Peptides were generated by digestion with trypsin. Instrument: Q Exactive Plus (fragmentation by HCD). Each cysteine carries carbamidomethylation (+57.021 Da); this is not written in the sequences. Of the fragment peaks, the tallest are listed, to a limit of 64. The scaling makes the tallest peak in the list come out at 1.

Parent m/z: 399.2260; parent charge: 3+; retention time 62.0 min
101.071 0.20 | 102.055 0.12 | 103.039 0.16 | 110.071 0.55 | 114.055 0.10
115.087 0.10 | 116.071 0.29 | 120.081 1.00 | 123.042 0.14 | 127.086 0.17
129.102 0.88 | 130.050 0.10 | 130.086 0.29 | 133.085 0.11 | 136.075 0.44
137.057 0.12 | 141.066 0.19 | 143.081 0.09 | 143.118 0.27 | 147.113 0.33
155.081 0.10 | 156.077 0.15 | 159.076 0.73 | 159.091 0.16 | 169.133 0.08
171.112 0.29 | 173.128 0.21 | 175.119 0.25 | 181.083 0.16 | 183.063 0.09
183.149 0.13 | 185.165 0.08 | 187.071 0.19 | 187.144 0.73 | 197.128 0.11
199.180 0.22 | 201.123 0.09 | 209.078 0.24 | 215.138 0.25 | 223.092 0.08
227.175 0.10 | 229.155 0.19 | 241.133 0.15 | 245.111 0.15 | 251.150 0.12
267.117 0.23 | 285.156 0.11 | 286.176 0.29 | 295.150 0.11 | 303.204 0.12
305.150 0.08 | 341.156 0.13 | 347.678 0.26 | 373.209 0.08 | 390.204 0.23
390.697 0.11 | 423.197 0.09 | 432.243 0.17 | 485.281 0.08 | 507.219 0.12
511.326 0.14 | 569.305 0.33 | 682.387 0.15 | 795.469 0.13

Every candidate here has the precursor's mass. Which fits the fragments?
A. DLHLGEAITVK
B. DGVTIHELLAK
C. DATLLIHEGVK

C, which is DATLLIHEGVK.

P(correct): 99%
Fragment assignments: {"102.055": "Imm-E", "110.071": "Imm-H", "129.102": "y1-H2O+", "130.086": "y1-NH3+", "147.113": "y1+", "159.076": "a2+", "187.071": "b2+", "229.155": "y2-NH3+", "285.156": "y5++", "286.176": "y3-NH3+", "303.204": "y3+", "423.197": "int(HEGV)", "432.243": "y4+", "569.305": "y5+", "682.387": "y6+", "795.469": "y7+"}